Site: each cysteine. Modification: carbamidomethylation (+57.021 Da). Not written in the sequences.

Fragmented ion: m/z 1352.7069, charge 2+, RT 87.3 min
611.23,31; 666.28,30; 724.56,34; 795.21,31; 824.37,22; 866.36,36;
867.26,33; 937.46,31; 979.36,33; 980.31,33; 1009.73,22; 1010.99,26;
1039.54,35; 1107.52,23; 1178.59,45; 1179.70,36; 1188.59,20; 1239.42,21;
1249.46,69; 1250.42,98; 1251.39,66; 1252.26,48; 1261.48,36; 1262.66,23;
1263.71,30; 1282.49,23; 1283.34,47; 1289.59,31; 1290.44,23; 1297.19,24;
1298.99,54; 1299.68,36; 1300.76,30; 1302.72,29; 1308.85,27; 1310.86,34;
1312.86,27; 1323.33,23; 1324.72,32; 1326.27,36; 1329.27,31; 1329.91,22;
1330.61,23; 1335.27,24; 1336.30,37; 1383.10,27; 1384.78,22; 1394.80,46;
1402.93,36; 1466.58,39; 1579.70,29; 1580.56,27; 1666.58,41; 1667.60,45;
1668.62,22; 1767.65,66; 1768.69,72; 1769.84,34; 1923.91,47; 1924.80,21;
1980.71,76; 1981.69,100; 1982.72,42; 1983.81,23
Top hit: LDGLVIIGGVTSNTDAAQLAETFAEAK
Certainty: 0.99
Modifications: none | Chemical formula: C118H194N30O42 | Theoretical neutral mass: 2703.3967 Da | Precursor error: +0.9 ppm | Intensity explained: 38% | Bond coverage: 12 of 26 | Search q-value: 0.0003 | Residues the ladder does not order: L1-I6, G9-V10, S12-N13, T14-D15, A17-Q18, T22-K27
Annotation: 1981.69 y20 isotope, 1980.71 y20, 1768.69 y17 isotope, 1249.46 y12, 1767.65 y17, 1923.91 y19, 1667.60 y16 isotope, 1178.59 y11, 1666.58 y16, 866.36 y8, 1179.70 y11 isotope, 979.36 y9, 795.21 y7, 937.46 b10, 611.23 b6, 666.28 y6, 1579.70 y15 or b17-H2O, 1107.52 y10 or b12-H2O, 1239.42 b13, 1924.80 y19 isotope

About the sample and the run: Proteolytic enzyme: trypsin. Dissociation method: CID. Fragment masses are of low resolution, good to about 0.5 m/z.